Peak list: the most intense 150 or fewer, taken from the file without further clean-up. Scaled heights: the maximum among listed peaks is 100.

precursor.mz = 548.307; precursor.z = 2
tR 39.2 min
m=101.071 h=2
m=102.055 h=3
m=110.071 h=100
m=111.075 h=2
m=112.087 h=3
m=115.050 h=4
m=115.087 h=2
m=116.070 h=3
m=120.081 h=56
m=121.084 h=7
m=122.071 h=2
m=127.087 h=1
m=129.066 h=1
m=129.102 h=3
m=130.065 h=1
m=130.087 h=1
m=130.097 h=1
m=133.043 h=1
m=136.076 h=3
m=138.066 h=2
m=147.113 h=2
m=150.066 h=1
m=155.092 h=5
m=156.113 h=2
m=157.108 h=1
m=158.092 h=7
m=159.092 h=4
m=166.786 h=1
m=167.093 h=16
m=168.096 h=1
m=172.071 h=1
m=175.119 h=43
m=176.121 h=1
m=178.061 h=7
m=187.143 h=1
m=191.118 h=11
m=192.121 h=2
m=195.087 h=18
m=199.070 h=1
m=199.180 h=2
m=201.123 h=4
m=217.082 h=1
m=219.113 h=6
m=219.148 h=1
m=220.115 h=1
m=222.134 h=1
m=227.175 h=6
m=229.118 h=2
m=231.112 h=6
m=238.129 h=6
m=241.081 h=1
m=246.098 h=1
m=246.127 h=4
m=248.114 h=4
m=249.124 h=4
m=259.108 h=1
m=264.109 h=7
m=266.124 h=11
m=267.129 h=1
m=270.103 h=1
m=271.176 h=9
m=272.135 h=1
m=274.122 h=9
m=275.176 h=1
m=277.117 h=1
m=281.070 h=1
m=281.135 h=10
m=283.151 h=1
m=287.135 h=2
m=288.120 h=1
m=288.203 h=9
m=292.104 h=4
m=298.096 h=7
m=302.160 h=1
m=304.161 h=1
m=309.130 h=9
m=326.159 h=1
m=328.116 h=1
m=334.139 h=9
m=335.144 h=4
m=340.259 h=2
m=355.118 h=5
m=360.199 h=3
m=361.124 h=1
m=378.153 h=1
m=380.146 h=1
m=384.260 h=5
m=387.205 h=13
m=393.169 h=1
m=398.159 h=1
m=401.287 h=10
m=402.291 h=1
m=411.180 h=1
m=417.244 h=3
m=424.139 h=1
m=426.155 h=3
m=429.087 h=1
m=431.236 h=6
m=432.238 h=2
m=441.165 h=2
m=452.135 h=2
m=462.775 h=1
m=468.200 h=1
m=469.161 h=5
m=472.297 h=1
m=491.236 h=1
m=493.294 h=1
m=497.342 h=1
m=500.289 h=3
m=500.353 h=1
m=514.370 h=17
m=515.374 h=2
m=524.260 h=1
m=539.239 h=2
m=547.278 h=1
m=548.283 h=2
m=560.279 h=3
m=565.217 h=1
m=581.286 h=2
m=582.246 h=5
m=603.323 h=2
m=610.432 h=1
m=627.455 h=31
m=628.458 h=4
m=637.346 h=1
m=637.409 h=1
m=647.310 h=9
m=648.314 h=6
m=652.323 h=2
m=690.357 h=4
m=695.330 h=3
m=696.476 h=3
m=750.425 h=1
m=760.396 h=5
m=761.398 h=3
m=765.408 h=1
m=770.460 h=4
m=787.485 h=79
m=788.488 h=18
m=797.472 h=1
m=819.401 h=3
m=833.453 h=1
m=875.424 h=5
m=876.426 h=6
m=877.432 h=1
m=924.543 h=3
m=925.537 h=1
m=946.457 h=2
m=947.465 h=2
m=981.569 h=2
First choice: [+43.0058]-AGHC[+57.0215]LLLLR
ID confidence: 0.99
Competing matches: none
Modifications: carbamylation on the N-terminus and carbamidomethylation on C4
Elemental formula: C47H82N16O12S
Source protein: Uncharacterized protein CXorf38 (CXorf38, Q8TB03)
Precursor neutral mass: 1094.599 Da
Order not fixed by the main ion series: none
Labelled peaks: immonium H 110.071, immonium H M+1 111.075, immonium R-NH3 112.087, b(1) 115.050, immonium C(cam) 133.043, y(1)-H2O 157.108, y(1)-NH3 158.092, internal GH-CO 167.093, internal GH-CO M+1 168.096, b(2) 172.071, y(1) 175.119, y(1) M+1 176.121, internal GH 195.087, internal LL-CO 199.180, internal LL 227.175, internal C[+57.0215]L-CO 246.127, internal HC[+57.0215]-CO 270.103, y(2)-NH3 271.176, internal C[+57.0215]L 274.122, a(3) 281.135, y(2) 288.203, internal HC[+57.0215] 298.096, b(3) 309.130, internal LLL 340.259, internal GHC[+57.0215] 355.118, y(3)-NH3 384.260, internal C[+57.0215]LL 387.205, y(3) 401.287, y(3) M+1 402.291, internal HC[+57.0215]L 411.180, a(4) 441.165, y(7)^2+ 462.775, internal GHC[+57.0215]L 468.200, b(4) 469.161, y(4)-NH3 497.342, internal C[+57.0215]LLL 500.289, y(4) 514.370, y(4) M+1 515.374, b(5) 582.246, y(5)-NH3 610.432, y(5) 627.455, y(5) M+1 628.458, b(6) 695.330, y(6)-NH3 770.460, y(6) 787.485, y(6) M+1 788.488, y(7) 924.543, y(8) 981.569

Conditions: The sample material stems from Homo sapiens. Sample details: clinical group: histologically normal; time: adult; material: monocytes; extract: basic reversed-phase peptide fractionation; method: basic reversed-phase fractionation, LTQ Orbitrap Velos; fraction: 14. Protease: trypsin. The peptide ions were fragmented by HCD.